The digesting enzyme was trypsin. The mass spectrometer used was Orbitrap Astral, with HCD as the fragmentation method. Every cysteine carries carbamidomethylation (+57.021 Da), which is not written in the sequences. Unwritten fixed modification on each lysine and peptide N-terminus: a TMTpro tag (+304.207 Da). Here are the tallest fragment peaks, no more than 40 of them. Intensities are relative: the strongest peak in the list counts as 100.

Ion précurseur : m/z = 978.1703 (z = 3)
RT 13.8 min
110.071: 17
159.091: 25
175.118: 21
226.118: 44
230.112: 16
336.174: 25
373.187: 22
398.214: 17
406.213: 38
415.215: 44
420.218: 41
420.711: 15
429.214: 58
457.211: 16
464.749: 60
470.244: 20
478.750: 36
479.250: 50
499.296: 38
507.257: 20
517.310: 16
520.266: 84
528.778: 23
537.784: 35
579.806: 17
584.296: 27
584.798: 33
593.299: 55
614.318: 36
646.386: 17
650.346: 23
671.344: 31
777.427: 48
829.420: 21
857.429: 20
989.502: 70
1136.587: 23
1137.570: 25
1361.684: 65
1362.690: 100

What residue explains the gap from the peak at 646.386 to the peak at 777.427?
The difference is 131.041, which corresponds to methionine (M), residue mass 131.040.

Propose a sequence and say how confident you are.
GHN[+0.9840]GWVTQIATTPQFPDMILSASR
Confidence: very strong, 98%

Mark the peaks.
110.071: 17 H immonium
159.091: 25 W immonium
175.118: 21 y1
226.118: 44 internal PQ
230.112: 16 internal TQ
336.174: 25 b4 2+
373.187: 22 internal PQF
398.214: 17 unknown
406.213: 38 unknown
415.215: 44 unknown
420.218: 41 y4
420.711: 15 unknown
429.214: 58 b5 2+
457.211: 16 internal PDMI
464.749: 60 unknown
470.244: 20 unknown
478.750: 36 b6 2+
479.250: 50 unknown
499.296: 38 b2
507.257: 20 unknown
517.310: 16 unknown
520.266: 84 b7-H2O 2+
528.778: 23 unknown
537.784: 35 unknown
579.806: 17 unknown
584.296: 27 b8-H2O 2+
584.798: 33 b8-NH3 2+
593.299: 55 b8 2+
614.318: 36 b3
646.386: 17 y6
650.346: 23 unknown
671.344: 31 b4
777.427: 48 y7
829.420: 21 a5
857.429: 20 b5
989.502: 70 y9
1136.587: 23 y10
1137.570: 25 unknown
1361.684: 65 y12
1362.690: 100 y12 M+1

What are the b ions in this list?
b2, b3, b4, b5, b6 and b8.

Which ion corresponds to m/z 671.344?
m/z 671.344 is labelled b4, which refers to the first 4 residues (GHNG), charge 1+.

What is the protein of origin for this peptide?
Small ribosomal subunit protein RACK1 (RACK1, P63244), residues 13 to 36.

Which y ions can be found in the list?
y1, y4, y6, y7, y9, y10 and y12.